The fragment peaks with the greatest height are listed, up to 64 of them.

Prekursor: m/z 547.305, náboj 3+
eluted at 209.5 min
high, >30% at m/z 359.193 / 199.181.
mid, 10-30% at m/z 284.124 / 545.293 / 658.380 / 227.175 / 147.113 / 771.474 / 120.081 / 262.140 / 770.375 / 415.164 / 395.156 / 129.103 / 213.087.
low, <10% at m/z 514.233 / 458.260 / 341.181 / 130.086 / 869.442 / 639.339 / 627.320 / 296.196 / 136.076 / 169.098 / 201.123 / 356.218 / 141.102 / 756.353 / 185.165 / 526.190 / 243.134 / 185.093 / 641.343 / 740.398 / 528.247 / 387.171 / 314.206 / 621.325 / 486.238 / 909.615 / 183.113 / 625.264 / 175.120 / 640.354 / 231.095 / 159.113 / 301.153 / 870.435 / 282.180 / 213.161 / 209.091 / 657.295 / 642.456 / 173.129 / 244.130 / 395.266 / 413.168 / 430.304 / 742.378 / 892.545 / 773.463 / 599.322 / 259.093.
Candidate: LLEPADMVLLSVPDK
Reliability: 99%
Modified residues: none
Elemental formula: C74H126N16O23S
Intensity explained: 78%
Protein match: EH domain-binding protein 1-like protein 1 (EHBP1L1, Q8N3D4)
Precursor neutral mass: 1638.893 Da
Stretches of unproven order: P4-D6
Marked peaks:
- 129.103: y1-18
- 130.086: y1-17
- 141.102: internal PA-28
- 147.113: y1
- 169.098: internal PA
- 173.129: internal LS-28
- 183.113: internal LS-18
- 185.093: internal PD-28
- 185.165: internal VL-28
- 199.181: a2
- 201.123: internal LS
- 213.087: internal PD
- 213.161: internal VL
- 227.175: b2
- 243.134: internal LE
- 244.130: y2-18
- 262.140: y2
- 284.124: internal PAD
- 296.196: internal LLS-18
- 314.206: internal LLS
- 341.181: y3-18
- 356.218: b3
- 359.193: y3
- 413.168: internal EPAD
- 415.164: internal PADM
- 458.260: y4
- 514.233: internal PADMV
- 545.293: y5
- 621.325: b6-18
- 627.320: internal PADMVL
- 639.339: b6
- 658.380: y6
- 742.378: a7
- 770.375: b7
- 869.442: b8

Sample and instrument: Source species: Homo sapiens. The digestion used trypsin. Fragmentation mode: HCD.